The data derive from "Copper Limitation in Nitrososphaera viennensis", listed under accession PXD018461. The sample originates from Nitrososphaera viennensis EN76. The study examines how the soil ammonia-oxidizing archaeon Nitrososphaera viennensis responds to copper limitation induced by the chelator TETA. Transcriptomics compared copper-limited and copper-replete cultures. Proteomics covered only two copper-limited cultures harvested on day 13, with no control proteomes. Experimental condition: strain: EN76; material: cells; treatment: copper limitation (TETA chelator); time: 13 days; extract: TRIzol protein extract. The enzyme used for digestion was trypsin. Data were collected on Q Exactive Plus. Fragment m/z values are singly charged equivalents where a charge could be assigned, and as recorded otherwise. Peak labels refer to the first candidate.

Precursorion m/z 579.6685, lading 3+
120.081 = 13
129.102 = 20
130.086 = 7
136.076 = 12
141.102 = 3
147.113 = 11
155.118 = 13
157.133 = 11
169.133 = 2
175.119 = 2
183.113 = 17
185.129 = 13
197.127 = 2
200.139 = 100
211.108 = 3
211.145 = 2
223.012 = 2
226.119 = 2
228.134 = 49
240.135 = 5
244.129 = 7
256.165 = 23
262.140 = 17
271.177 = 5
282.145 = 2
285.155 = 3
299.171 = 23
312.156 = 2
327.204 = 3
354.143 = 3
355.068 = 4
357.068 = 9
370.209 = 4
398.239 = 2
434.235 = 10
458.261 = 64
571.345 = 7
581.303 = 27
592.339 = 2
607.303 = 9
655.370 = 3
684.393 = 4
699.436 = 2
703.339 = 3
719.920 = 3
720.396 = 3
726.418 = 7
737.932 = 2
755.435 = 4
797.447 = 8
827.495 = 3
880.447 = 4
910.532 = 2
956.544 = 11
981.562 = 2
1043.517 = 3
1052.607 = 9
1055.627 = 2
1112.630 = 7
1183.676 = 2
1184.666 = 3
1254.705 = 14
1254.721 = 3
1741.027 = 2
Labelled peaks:
- y_1+, 147.113
- y_2+, 262.140
- y_4+, 458.261
- y_5+, 571.345
- y_6+, 699.436
- y_7+, 827.495
- y_8+, 956.544
- y_10+, 1112.630
- y_11+, 1183.676
- y_11++, 592.339
- y_12+, 1254.705
- y_13++, 684.393
- y_14++, 719.920
- y_15++, 755.435
- b_2+, 228.134
- b_3+, 299.171
- b_4+, 370.209
- y_1-H2O+, 129.102
- y_1-NH3+, 130.086
- y_2-H2O+, 244.129
- b_2-NH3+, 211.108
- b_3-NH3+, 282.145
- a_2+, 200.139
- a_3+, 271.177
- internal LA-CO, 157.133
- internal PV-CO, 169.133
- internal LA, 185.129
- internal PV, 197.127
- internal IP, 211.145
- internal LAA, 256.165
- internal PVD, 312.156
- internal AAIA, 327.204
Top candidate: NLAAIAAGVEQKIPVDK
Estimated probability: 0.99
Alternatives: none in contention
Modified residues: none
Cleavages seen: 13 of 16
Source protein: Archaeal A1A0-type ATP synthase, subunit C (atpC, A0A060HTY0)
Location: 326-342
Taxon: Nitrososphaera viennensis
Precursor neutral mass: 1735.984 Da
Stretches of unproven order: N1-L2, G8-V9, P14-V15